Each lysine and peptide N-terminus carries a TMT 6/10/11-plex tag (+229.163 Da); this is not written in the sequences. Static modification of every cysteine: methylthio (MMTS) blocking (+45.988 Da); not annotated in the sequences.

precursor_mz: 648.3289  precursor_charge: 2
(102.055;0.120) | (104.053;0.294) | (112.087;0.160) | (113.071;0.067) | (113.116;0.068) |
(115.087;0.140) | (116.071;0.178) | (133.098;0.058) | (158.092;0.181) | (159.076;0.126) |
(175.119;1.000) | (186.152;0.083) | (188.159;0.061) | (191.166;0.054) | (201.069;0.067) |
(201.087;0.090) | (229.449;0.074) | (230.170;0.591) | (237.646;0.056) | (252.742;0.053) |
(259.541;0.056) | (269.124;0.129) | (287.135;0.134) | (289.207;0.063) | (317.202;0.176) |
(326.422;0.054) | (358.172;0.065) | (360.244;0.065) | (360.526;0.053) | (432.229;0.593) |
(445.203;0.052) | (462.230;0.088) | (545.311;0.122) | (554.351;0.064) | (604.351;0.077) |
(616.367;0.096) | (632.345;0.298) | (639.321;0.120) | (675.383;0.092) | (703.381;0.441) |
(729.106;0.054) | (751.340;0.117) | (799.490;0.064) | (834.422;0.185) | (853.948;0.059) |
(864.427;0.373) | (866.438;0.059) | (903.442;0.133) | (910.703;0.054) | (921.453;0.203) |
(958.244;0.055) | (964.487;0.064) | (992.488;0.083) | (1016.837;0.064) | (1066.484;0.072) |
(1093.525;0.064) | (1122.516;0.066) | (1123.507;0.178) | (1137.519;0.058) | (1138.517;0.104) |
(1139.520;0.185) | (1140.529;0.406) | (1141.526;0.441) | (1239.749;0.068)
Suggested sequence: SDLSAMSAER
Estimated confidence: very strong
Modifications: only the fixed ones
Molecular formula: C49[13C]4H91N14[15N]O20S
Error: +3.3 ppm
Matched intensity: 62%
Cleavages seen: 9 of 9
From protein: Serpin family B member 9 (SERPINB9, G1SN70)
Location: 298-307
Protein's organism: Oryctolagus cuniculus
Observed mass: 1294.643 Da
Annotated peaks: 102.055 [imm E]; 104.053 [imm M]; 112.087 [imm R-NH3]; 158.092 [y1-NH3]; 159.076 [internal SA]; 175.119 [y1]; 201.087 [internal AE]; 230.170 [intact tag]; 287.135 [y2-NH3]; 289.207 [a1]; 317.202 [b1]; 358.172 [y3-NH3]; 432.229 [b2]; 445.203 [y4-NH3]; 462.230 [y4]; 545.311 [b3]; 604.351 [a4]; 632.345 [b4]; 639.321 [prec-H2O²⁺]; 675.383 [a5]; 703.381 [b5]; 751.340 [y7]; 834.422 [b6]; 864.427 [y8]; 903.442 [b7-H2O]; 921.453 [b7]; 992.488 [b8]

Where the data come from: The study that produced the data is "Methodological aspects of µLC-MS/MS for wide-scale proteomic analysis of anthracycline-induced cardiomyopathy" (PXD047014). Sample origin: Oryctolagus cuniculus. Sample details: strain: New Zealand White; material: left ventricular myocardium; tmt channels: daunorubicin-treated and saline control, 3 animals each. Enzyme: trypsin. The instrument was Q Exactive, and the fragmentation method was HCD.